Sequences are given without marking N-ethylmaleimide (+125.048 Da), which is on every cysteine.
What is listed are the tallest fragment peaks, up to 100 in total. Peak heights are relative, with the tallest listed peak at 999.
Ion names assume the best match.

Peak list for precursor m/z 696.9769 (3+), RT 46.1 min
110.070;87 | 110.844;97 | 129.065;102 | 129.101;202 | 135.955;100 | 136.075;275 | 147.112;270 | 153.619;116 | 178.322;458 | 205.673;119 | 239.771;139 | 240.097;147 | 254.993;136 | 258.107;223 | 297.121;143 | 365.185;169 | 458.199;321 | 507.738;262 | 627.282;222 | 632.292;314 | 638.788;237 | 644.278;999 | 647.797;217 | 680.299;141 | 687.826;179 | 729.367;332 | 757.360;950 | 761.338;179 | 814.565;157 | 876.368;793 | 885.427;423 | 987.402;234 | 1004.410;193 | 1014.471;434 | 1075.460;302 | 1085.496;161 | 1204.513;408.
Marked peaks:
* 147.11 = y1 +K
* 632.29 = y6
* 761.34 = y7 +E
* 876.37 = y8 +D
* 1004.41 = y9 +Q
* 1075.46 = y10 +A
* 1204.51 = y11 +E
* 458.20 = b4
* 644.28 = b5 +W
* 757.36 = b6 +I
* 885.43 = b7 +Q
* 1014.47 = b8 +E
* 507.74 = b8^2
* 1085.50 = b9 +A
* 129.10 = y1-18
* 987.40 = y9-17
* 729.37 = a6
* 240.10 = QE-18 internal
* 258.11 = QE internal
Call: RGEDWIQEAQDEGNNAEK (0.99)
Modifications: none; Calculated monoisotopic mass: 2087.9144 Da; Bond coverage: 10 of 17; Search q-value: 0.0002; From protein: BY PROTMAP: gi|472583336|gb|EMS20979.1| S-adenosylmethionine-dependent methyltransferase [Rhodosporidium toruloides NP11] gi|647401749|emb|CDR48104.1| RHTO0S16e01332g1_1 [Rhodosporidium toruloides] (FGENESH: predicted gene_2.270, A0A0K3C9M9); Organism: Rhodotorula toruloides; Neutral mass: 2087.909 Da

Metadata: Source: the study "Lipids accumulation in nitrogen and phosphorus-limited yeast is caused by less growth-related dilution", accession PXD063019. The study's record names Yarrowia lipolytica and Rhodotorula toruloides. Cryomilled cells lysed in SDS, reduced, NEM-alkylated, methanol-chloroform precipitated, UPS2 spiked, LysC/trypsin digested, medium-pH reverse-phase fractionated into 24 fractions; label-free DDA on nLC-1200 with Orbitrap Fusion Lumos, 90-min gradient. Recorded for this sample: strain: IFO0880; material: cells; method: label-free data-dependent acquisition, Orbitrap Fusion Lumos. Protein digestion was performed with trypsin. Fragmented by HCD.